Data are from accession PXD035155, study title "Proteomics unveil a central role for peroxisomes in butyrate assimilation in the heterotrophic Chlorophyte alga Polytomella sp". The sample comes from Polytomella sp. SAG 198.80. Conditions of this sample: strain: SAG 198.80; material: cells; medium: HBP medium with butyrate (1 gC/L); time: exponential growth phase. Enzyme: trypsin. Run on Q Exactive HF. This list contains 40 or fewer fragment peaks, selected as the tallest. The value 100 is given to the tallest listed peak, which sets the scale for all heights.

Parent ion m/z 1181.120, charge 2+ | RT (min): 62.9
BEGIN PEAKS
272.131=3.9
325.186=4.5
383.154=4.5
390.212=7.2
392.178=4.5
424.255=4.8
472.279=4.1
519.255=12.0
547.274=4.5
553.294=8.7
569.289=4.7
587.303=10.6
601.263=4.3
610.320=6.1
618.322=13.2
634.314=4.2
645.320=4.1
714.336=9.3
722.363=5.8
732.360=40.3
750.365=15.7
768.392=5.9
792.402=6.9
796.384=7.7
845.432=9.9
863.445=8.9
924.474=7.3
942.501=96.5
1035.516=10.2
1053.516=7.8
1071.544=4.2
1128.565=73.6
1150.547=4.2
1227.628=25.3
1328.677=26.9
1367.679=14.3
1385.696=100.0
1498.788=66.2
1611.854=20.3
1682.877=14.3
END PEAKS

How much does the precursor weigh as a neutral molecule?
The m/z less the proton mass (1.00728), all multiplied by 2, is 2360.225 Da.

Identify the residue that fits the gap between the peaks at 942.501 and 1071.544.
Measured gap 129.043 versus residue mass 129.043: a match to glutamate (E).

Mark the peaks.
y13	1385.696
y8	942.501
y10	1128.565
y14	1498.788
y6	732.360
y12	1328.677
y11	1227.628
y15	1611.854
b7	750.365
y13-H2O	1367.679
y5	618.322
y4	519.255
b8-H2O	845.432
b8	863.445
int PINVE	553.294
y3	390.212
int PINVEG	610.320
int PINV	424.255
b3	392.178
int PIN	325.186
y9	1071.544

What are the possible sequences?
YDLSSLAILGTVGEPINVEGWK (confidence 99%)

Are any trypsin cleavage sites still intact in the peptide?
None.

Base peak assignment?
m/z 1385.696, ion y13, the last 13 residues (GTVGEPINVEGWK), charge 1+.

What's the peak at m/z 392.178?
m/z: 392.178 | Ion: b3 | Description: the first 3 residues (YDL), charge 1+